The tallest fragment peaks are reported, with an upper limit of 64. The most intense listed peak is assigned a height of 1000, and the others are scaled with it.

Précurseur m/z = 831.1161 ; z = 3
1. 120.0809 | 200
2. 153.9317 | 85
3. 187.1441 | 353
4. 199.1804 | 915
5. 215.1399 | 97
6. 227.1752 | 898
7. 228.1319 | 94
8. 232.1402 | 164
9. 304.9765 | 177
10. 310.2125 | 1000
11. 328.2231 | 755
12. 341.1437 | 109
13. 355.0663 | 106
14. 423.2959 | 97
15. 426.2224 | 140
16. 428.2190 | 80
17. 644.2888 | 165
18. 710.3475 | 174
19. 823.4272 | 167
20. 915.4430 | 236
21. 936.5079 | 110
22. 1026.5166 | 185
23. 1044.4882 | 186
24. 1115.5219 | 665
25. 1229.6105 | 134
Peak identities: int(LT-CO) = 187.1441, a2 = 199.1804, int(LT) = 215.1399, b2 = 227.1752, int(NI) = 228.1319, y2 = 232.1402, b3-H2O = 310.2125, b3 = 328.2231, int(PEN) = 341.1437, b4-H2O = 423.2959, y4 = 426.2224, y6 = 644.2888, int(PENIQQ) = 710.3475, y9 = 915.4430, y10 = 1044.4882, y11 = 1115.5219
Best hit: LLTLPENIQQLIAEGTLSMGHGR (prob. 0.90)
Modifications: none
Formula: C108H183N31O34S
Calculated mass: 2490.3264 Da
Matched intensity: 83%
Protein's organism: Bacillus subtilis

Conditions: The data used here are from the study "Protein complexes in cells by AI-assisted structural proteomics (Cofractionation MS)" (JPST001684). Taxonomy: Bacillus subtilis subsp. subtilis str. 168. The sample: strain: 168. Proteins were proteolysed with trypsin. The spectra were recorded on Q Exactive.